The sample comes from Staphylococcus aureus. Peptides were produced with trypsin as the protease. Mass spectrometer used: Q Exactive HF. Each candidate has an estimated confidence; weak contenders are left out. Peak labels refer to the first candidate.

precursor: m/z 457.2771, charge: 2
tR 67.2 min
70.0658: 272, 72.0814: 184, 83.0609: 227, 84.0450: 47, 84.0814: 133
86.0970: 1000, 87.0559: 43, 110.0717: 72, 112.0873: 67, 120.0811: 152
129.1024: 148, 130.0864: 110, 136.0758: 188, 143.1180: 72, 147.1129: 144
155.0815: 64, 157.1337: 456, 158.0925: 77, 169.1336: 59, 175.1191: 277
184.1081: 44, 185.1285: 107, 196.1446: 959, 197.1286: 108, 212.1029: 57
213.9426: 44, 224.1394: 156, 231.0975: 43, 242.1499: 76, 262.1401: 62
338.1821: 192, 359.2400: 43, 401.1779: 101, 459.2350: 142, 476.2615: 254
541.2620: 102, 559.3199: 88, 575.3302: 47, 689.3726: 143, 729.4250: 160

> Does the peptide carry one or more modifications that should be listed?
No reportable modification.

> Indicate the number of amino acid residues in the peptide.
A total of 9 residues.

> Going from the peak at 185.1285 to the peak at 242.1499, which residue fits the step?
gap=57.0214; residue=glycine (G); residue mass=57.0215

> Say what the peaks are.
175.1191	y1
359.2400	y3
559.3199	y5
729.4250	y7
185.1285	b2
242.1499	b3
158.0925	y1-17
224.1394	b3-18
157.1337	a2
84.0450	imm E-18
86.0970	imm L/I
112.0873	imm R-17

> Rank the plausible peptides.
#1 AIGLAEAIR 98%